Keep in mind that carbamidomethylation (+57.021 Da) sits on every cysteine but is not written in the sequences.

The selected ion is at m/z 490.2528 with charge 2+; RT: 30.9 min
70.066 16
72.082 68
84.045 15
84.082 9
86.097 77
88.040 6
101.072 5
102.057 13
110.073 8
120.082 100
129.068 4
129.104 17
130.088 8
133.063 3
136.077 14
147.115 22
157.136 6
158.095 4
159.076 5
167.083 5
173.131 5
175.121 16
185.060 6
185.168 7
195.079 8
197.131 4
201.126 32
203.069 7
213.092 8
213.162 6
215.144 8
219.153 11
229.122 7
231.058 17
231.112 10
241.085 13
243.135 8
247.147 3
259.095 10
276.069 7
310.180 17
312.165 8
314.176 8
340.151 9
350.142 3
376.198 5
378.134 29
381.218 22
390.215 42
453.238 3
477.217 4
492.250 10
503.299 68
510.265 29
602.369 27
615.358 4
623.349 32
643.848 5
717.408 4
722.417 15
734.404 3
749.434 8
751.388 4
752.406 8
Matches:
  DDFVLGSAR (99%)
Formula: C42H66N12O15; Calculated monoisotopic mass: 978.4771 Da; Bonds covered: 5 of 8; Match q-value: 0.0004; From protein: PRA1 family protein 2 (PRAF2, O60831); Residues: 13-21; Organism: Homo sapiens; Measured neutral mass: 978.491 Da; Termini: one end was not made by the enzyme; Residues the ladder does not order: G6-A8
Labelled peaks:
175.121,y1+
390.215,y4+
503.299,y5+
602.369,y6+
749.434,y7+
378.134,b3+
158.095,y1-NH3+
88.040,a1+
203.069,a2+
350.142,a3+
185.168,int(VL-CO)
213.162,int(VL)
219.153,int(FV-CO)
247.147,int(FV)
72.082,imm V
86.097,imm L/I
120.082,imm F

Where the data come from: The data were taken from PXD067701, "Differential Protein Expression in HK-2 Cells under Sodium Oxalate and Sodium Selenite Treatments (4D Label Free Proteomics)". Organism: Homo sapiens. Experimental condition: strain: HK-2; material: cells. The proteins had been digested by trypsin. Precursors were fragmented using HCD; instrument: Q Exactive.